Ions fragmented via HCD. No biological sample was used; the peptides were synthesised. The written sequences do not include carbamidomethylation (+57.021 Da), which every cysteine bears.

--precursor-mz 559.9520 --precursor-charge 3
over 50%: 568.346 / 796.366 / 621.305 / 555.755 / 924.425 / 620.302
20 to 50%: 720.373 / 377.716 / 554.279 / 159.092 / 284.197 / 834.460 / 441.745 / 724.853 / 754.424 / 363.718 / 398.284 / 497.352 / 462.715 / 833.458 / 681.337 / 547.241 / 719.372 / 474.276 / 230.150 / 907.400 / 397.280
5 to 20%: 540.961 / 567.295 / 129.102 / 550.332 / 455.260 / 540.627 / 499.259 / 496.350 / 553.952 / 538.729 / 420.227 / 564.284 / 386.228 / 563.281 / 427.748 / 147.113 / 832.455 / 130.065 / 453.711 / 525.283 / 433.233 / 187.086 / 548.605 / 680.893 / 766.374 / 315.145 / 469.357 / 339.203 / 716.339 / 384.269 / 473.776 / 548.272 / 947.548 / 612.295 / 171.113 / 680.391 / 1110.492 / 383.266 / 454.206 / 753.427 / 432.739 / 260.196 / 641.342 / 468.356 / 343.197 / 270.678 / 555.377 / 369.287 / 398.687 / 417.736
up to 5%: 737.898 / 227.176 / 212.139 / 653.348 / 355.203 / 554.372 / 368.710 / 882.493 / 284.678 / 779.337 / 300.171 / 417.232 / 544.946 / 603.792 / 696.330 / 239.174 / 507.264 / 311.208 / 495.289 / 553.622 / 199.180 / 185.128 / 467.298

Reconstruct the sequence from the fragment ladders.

The uncharged mass of the precursor at m/z 559.9520 (3+) is 1676.834 Da.

y series, C-terminal residue first, counted from water plus a proton (19.018):
y1 147.113: +128.095 = K
y2 260.196: +113.083 = L/I
y3 420.227: +160.031 = C(+57.02)
y4 567.295: +147.068 = F
y5 681.337: +114.042 = N
y6 796.366: +115.029 = D
y7 924.425: +128.059 = Q
y8 1110.492: +186.067 = W
The gap from the last y ion to the whole peptide (MH+) is 567.35, which corresponds to an open gap

b ladder (N-terminus first), start = proton (1.007):
b2 230.150: +229.143 = a gap that fits K + T (order open)
b? 455.260: +225.110 = a gap that fits P + Q (order open)
b? 568.346: +113.086 = L/I
b? 754.424: +186.078 = W

Partial sequence: [229.143][225.110]LWQDNFCLK. L = Leu or Ile.

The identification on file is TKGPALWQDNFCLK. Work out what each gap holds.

229.143 Da is TK, whose residues add up to 229.143.
225.110 Da is GPA, whose residues add up to 225.111.
Peptide mass: 1676.834 Da (calculated).

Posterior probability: 99%
Peaks accounted for:
| m/z | ion |
|---|---|
| 129.102 | y1-H2O |
| 147.113 | y1 |
| 159.092 | imm W |
| 185.128 | internal-AL |
| 212.139 | b2-H2O |
| 230.150 | b2 |
| 260.196 | y2 |
| 284.678 | b6++ |
| 300.171 | internal-LW |
| 315.145 | internal-WQ |
| 339.203 | internal-GPAL |
| 368.710 | b7-H2O++ |
| 377.716 | b7++ |
| 398.687 | y6++ |
| 420.227 | y3 |
| 432.739 | b8-H2O++ |
| 433.233 | b8-NH3++ |
| 441.745 | b8++ |
| 453.711 | y7-H2O++ |
| 454.206 | y7-NH3++ |
| 455.260 | b5 |
| 462.715 | y7++ |
| 499.259 | b9++ |
| 547.241 | y8-NH3++ |
| 550.332 | b6-H2O |
| 553.952 | precursor-H2O+++ |
| 554.279 | precursor-NH3+++ |
| 555.755 | y8++ |
| 567.295 | y4 |
| 568.346 | b6 |
| 612.295 | y9++ |
| 621.305 | b11-NH3++ |
| 681.337 | y5 |
| 716.339 | y12-NH3++ |
| 724.853 | y12++ |
| 754.424 | b7 |
| 766.374 | b13++ |
| 779.337 | y6-NH3 |
| 796.366 | y6 |
| 907.400 | y7-NH3 |
| 924.425 | y7 |
| 1110.492 | y8 |